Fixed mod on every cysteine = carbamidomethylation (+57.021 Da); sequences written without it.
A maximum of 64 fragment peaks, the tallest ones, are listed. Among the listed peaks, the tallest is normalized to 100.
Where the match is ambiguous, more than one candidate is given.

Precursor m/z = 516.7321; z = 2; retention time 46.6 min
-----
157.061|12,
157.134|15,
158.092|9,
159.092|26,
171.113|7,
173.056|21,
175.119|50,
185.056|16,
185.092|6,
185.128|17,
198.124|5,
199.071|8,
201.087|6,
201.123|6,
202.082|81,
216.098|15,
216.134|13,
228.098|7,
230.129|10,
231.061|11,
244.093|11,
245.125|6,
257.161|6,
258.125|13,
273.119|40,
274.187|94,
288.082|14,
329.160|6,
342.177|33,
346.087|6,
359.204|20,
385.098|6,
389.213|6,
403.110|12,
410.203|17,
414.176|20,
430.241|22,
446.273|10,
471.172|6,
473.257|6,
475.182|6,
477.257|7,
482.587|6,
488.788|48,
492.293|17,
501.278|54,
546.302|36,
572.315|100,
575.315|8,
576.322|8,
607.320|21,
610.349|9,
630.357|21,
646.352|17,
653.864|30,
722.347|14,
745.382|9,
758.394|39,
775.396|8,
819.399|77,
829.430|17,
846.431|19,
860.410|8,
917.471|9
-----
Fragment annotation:
175.119  y1
274.187  y2
389.213  y3
630.357  y6
745.382  y7
860.410  y8
173.056  b2
288.082  b3
403.110  b4
158.092  y1-NH3
257.161  y2-NH3
385.098  b4-H2O
Putative peptide: GDDDLGADVR, confident, 99%
Modifications: none
Molecular formula: C40H65N13O19
Calculated monoisotopic mass: 1031.4520 Da
Mass error: -2.2 ppm
Intensity explained: 20%
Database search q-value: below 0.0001
Protein's organism: Ruegeria pomeroyi
Order not shown by the fragments: G1-D2, L5-A7
Another precursor seems to contribute: LAAEAEGITR/2 at m/z 515.78, with b2 185.128, y4 446.273, y5 575.315, y6 646.352, y7 775.396, y8 846.431, y9 917.471

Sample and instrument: Species in the dataset: Alteromonas macleodii and Ruegeria pomeroyi DSS-3. Sample conditions: strain: DSS-3; material: cells; medium: glucose + acetate. The digest was prepared with trypsin. MS used: Orbitrap Fusion.